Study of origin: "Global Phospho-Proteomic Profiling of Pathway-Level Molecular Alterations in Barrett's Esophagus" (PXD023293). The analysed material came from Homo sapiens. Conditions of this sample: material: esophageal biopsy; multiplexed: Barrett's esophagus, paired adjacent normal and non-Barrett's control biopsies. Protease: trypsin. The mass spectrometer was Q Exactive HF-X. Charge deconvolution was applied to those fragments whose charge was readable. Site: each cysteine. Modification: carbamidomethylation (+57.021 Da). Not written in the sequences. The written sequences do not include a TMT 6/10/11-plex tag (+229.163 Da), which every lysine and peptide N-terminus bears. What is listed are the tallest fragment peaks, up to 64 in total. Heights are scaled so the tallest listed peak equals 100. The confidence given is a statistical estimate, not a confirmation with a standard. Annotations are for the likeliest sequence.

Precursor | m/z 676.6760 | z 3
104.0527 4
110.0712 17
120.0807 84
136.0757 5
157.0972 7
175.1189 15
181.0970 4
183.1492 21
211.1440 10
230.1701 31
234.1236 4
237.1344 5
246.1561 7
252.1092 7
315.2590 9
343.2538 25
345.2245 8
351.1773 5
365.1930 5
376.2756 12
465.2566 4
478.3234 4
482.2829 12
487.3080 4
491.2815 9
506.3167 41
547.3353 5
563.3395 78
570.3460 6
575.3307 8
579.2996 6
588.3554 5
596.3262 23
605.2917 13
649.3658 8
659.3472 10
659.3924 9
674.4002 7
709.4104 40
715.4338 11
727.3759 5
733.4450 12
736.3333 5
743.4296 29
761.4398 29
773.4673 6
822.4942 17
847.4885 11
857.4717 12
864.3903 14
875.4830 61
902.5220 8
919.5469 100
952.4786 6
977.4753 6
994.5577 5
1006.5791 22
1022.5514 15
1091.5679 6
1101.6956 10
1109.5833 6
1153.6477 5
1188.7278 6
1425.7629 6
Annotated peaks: 376.28 [y1 +K], 952.48 [y6], 605.29 [b3 +SQC], 736.33 [b4 +M], 864.39 [b5 +Q], 977.48 [b6 +L], 104.05 [Imm-M], 230.17 [tag ion]
Candidate: SQCMQLVGDCLMK (probable)
Monoisotopic mass: 2027.0078 Da | Mass error: -0.8 ppm | Share of listed intensity explained: 9% | Bonds covered: 6 of 12 | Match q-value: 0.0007 | Source protein: Zinc finger ZZ-type and EF-hand domain-containing protein 1 (ZZEF1, O43149) | Organism: Homo sapiens